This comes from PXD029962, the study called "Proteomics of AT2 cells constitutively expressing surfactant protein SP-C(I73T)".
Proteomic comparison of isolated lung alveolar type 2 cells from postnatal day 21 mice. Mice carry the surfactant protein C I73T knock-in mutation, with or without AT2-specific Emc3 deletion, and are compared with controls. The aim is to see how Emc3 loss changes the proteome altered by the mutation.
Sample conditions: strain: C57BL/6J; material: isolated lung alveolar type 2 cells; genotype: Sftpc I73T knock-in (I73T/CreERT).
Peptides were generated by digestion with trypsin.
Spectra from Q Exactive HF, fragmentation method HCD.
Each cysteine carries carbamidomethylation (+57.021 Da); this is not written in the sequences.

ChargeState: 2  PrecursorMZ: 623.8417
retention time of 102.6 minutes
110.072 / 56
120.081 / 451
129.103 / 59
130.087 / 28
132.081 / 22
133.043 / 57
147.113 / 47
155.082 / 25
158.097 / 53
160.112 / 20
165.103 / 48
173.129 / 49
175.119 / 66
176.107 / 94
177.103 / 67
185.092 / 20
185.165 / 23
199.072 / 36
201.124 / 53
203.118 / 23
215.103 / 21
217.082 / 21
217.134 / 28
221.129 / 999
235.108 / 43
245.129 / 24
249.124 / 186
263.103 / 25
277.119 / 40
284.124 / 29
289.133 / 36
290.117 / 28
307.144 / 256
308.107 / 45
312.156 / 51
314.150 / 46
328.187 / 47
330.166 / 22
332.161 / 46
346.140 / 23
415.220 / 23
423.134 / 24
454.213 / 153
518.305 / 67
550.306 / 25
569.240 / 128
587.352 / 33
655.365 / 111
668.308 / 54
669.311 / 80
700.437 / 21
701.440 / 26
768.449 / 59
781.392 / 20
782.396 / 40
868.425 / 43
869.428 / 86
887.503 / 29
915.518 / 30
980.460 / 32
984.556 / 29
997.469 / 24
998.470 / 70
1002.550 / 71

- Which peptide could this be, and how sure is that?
  #1 FPSFIHSQKR (confidence 0.99)

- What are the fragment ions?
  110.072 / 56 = imm H
120.081 / 451 = imm F
129.103 / 59 = ?
130.087 / 28 = ?
132.081 / 22 = ?
133.043 / 57 = ?
147.113 / 47 = ?
155.082 / 25 = ?
158.097 / 53 = ?
160.112 / 20 = ?
165.103 / 48 = ?
173.129 / 49 = ?
175.119 / 66 = y1+
176.107 / 94 = ?
177.103 / 67 = ?
185.092 / 20 = ?
185.165 / 23 = ?
199.072 / 36 = ?
201.124 / 53 = ?
203.118 / 23 = ?
215.103 / 21 = ?
217.082 / 21 = ?
217.134 / 28 = a2+
221.129 / 999 = ?
235.108 / 43 = ?
245.129 / 24 = b2+
249.124 / 186 = ?
263.103 / 25 = ?
277.119 / 40 = ?
284.124 / 29 = ?
289.133 / 36 = ?
290.117 / 28 = ?
307.144 / 256 = ?
308.107 / 45 = ?
312.156 / 51 = ?
314.150 / 46 = b3-H2O+
328.187 / 47 = y5++
330.166 / 22 = ?
332.161 / 46 = b3+
346.140 / 23 = ?
415.220 / 23 = ?
423.134 / 24 = ?
454.213 / 153 = ?
518.305 / 67 = y4+
550.306 / 25 = y9++
569.240 / 128 = ?
587.352 / 33 = ?
655.365 / 111 = y5+
668.308 / 54 = ?
669.311 / 80 = ?
700.437 / 21 = ?
701.440 / 26 = ?
768.449 / 59 = y6+
781.392 / 20 = ?
782.396 / 40 = ?
868.425 / 43 = ?
869.428 / 86 = ?
887.503 / 29 = ?
915.518 / 30 = y7+
980.460 / 32 = ?
984.556 / 29 = ?
997.469 / 24 = ?
998.470 / 70 = ?
1002.550 / 71 = y8+

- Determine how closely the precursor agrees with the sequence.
  The calculated m/z comes out at 623.8382, for an error of +5.6 ppm.

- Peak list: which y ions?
  y1, y4, y5, y6, y7, y8 and y9.

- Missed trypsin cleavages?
  1 found, after K9.